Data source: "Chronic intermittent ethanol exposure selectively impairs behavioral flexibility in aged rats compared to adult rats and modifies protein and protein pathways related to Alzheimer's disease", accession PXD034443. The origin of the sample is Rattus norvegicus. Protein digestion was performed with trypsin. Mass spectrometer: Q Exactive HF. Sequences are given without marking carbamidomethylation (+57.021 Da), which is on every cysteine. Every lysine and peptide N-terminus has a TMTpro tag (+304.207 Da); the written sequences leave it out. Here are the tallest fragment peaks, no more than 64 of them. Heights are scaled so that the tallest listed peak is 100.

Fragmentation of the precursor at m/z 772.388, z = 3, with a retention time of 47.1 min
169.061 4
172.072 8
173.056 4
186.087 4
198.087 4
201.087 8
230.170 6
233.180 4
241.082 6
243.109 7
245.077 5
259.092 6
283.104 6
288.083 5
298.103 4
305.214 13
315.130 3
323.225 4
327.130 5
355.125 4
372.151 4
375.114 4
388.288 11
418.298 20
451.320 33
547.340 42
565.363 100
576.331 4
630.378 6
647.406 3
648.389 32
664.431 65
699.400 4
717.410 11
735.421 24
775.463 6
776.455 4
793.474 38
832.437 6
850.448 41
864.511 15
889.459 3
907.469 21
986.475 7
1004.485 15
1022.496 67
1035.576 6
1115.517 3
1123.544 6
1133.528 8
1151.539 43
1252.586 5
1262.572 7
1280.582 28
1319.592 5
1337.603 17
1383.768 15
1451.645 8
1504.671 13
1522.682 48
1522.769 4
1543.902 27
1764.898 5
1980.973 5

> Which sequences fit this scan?
LETSDGDEEGNAEVNK, firm

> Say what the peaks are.
172.07: internal GN, 173.06: internal DG, 186.09: internal NA, 201.09: internal AE, 241.08: internal EE-H2O, 243.11: internal GNA, 245.08: internal DE, 259.09: internal EE, 288.08: internal DGD, 305.21: whole tag, 315.13: internal NAE, 372.15: internal EGNA, 375.11: internal SDGD, 418.30: b1, 451.32: y1, 547.34: b2, 565.36: y2, 630.38: b3-H2O, 647.41: y3-NH3, 648.39: b3, 664.43: y3, 717.41: b4-H2O, 735.42: b4, 775.46: y4-H2O, 776.46: y4-NH3, 793.47: y4, 832.44: b5-H2O, 850.45: b5, 864.51: y5, 889.46: b6-H2O, 907.47: b6, 1004.49: b7-H2O, 1022.50: b7, 1035.58: y7, 1123.54: a8, 1133.53: b8-H2O, 1151.54: b8, 1252.59: a9, 1262.57: b9-H2O, 1280.58: b9, 1319.59: b10-H2O, 1337.60: b10, 1451.65: b11, 1504.67: b12-H2O, 1522.68: b12

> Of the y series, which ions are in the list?
y1, y2, y3, y4, y5 and y7.

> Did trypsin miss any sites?
It has none.

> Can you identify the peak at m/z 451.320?
mz=451.320; ion=y1; description=the last residue (K), charge 1+